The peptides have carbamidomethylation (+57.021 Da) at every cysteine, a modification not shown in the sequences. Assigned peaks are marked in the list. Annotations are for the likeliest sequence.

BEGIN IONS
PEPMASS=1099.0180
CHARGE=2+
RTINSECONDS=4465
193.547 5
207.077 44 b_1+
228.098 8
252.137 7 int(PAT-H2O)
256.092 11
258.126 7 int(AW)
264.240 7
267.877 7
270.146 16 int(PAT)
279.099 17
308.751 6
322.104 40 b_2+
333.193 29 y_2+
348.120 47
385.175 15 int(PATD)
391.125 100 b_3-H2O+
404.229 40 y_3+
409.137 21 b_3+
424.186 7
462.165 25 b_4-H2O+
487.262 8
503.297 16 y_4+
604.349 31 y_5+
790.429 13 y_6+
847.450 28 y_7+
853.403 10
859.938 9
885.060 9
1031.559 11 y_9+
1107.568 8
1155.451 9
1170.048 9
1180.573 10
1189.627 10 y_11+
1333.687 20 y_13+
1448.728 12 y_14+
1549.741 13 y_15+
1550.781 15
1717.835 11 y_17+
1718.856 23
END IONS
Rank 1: (carb)-YDSAPATDGSGTALGWTVAWK (confidence 90%)
PTMs: carbamylation on the N-terminus; Molecular formula: C98H141N25O33; Mass error: +4.1 ppm; Bond coverage: 15 of 20; Protein match: Streptavidin (P22629); Measured neutral mass: 2196.021 Da; Order taken from the database: P5-A6, G9-S10, G11-T12, A13-L14, W20-K21

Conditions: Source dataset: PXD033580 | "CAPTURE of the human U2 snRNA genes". The material is from Homo sapiens. Recorded for this sample: strain: HEK293 stably expressing dCas9BAP and BirA; material: crosslinked chromatin; treatment: no guide (dCas9 alone); extract: streptavidin pull-down of biotinylated dCas9 (CAPTURE). Cleaved with trypsin. Mass spectrometer: Q Exactive. Fragmentation method: HCD.